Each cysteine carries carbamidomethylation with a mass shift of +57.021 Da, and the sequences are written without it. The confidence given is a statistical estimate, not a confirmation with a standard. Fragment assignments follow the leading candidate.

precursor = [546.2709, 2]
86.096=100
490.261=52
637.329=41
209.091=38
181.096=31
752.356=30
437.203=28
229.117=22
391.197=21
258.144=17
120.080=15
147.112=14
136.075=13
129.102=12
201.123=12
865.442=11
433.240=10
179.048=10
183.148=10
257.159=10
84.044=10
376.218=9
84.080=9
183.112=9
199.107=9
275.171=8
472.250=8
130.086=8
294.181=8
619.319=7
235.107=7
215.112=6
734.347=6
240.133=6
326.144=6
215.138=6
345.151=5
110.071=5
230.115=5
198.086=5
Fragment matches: 84.044 immonium E-H2O; 84.080 immonium K-NH3; 86.096 immonium L/I; 120.080 immonium F; 129.102 y1-H2O; 130.086 y1-NH3; 147.112 y1; 199.107 a2; 201.123 int(LD-CO); 209.091 b2-H2O; 229.117 int(LD); 230.115 int(TQ); 257.159 y2-H2O; 258.144 y2-NH3; 275.171 y2; 376.218 y3; 433.240 y4; 437.203 b4-H2O; 472.250 y5-H2O; 490.261 y5; 619.319 y6-H2O; 637.329 y6; 734.347 y7-H2O; 752.356 y7; 865.442 y8
Interpretation: EPLDFGGTQK (0.99)
Mods: none; Theoretical neutral mass: 1090.5295 Da; Precursor error: -2.1 ppm; Matched intensity: 77%; Bond coverage: 8 of 9; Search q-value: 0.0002; Protein: Beta-hexosaminidase subunit beta (HEXB, P07686); Order not shown by the fragments: E1-P2

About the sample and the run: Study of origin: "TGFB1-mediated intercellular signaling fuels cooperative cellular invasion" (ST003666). The sample was taken from Homo sapiens. The sample: material: conditioned medium; strain: follower subpopulation. The digestion used trypsin. Tandem mass spectra were obtained on Thermo Orbitrap Fusion Lumos Tribrid by means of HCD fragmentation.